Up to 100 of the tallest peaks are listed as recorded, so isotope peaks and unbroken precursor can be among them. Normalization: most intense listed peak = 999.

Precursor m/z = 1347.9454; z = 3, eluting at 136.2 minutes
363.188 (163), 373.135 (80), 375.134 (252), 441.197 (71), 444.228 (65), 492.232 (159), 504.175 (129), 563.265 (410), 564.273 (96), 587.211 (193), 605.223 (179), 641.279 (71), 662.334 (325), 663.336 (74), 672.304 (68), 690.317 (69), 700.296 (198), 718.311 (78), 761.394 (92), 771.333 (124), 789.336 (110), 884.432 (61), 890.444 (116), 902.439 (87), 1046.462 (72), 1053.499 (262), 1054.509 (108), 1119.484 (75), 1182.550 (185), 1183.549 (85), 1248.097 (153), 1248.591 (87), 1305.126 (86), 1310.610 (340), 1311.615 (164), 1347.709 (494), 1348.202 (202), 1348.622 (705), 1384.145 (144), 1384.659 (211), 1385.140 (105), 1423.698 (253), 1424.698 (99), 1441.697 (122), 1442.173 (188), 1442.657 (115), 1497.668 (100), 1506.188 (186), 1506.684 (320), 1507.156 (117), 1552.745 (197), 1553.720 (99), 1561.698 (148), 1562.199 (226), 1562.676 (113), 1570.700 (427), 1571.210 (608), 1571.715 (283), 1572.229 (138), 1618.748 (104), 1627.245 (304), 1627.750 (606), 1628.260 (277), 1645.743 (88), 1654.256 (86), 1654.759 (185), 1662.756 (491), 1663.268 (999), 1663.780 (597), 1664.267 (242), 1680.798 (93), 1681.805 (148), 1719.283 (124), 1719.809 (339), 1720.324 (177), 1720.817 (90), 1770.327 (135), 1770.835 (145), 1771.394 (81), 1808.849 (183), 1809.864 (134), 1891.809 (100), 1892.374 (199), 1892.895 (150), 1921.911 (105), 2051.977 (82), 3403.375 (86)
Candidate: MQDETIALEEDSADWEKELQQELQEYEVVAESEK
Assignment confidence: confident, 99%
Modifications: none | Molecular formula: C172H265N41O69S | Calculated monoisotopic mass: 4040.8208 Da | Mass error: -1.6 ppm | Matched intensity: 71% | Bonds covered: 23 of 33 | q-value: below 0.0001 | Precursor neutral mass: 4040.814 Da | Order not fixed by the main ion series: M1-D3, E10-D11, S12-A13, D14-E18, S32-K34
Annotation: {"1663.268": "y28++ isotope", "1571.210": "y26++ isotope", "1627.750": "y27++ isotope", "1663.780": "y28++ 2nd isotope", "1662.756": "y28++", "1570.700": "y26++", "563.265": "y5+", "1310.610": "y11+", "662.334": "y6+", "1506.684": "y25++ isotope", "1627.245": "y27++", "1571.715": "y26++ 2nd isotope", "1628.260": "y27++ 2nd isotope", "1053.499": "y9+", "1423.698": "y12+", "375.134": "b3+", "1664.267": "y28++ 3rd isotope", "1562.199": "y26-H2O++ isotope", "700.296": "b6-H2O+", "1552.745": "y13+", "587.211": "b5-H2O+", "1506.188": "y25++", "1654.759": "y28-NH3++ isotope", "1182.550": "y10+", "1808.849": "y15+", "605.223": "b5+", "1311.615": "y11+ isotope", "363.188": "y3+", "492.232": "y4+", "1561.698": "y26-H2O++", "1681.805": "y14+ isotope", "1384.145": "y23++", "1572.229": "y26++ 3rd isotope", "1809.864": "y15+ isotope", "504.175": "b4+", "1719.283": "y29++", "771.333": "b7-H2O+", "890.444": "y8+", "789.336": "b7+", "1054.509": "y9+ isotope", "1921.911": "y16+", "1618.748": "y27-NH3++", "1497.668": "y25-NH3++", "1424.698": "y12+ isotope", "564.273": "y5+ isotope", "1680.798": "y14+", "761.394": "y7+", "902.439": "b8+", "1654.256": "y28-NH3++", "1305.126": "y21++", "1183.549": "y10+ isotope", "373.135": "internal QDE", "718.311": "b6+", "663.336": "y6+ isotope", "884.432": "b8-H2O+"}

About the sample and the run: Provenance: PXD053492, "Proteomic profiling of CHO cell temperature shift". The sample under study is from Cricetulus griseus. Sample details: strain: CHO-K1 (monoclonal antibody producing); material: cells; medium: SFM-II; treatment: temperature shift to 31 °C. Proteins were digested with trypsin. MS instrument: Orbitrap Eclipse | fragmentation: HCD.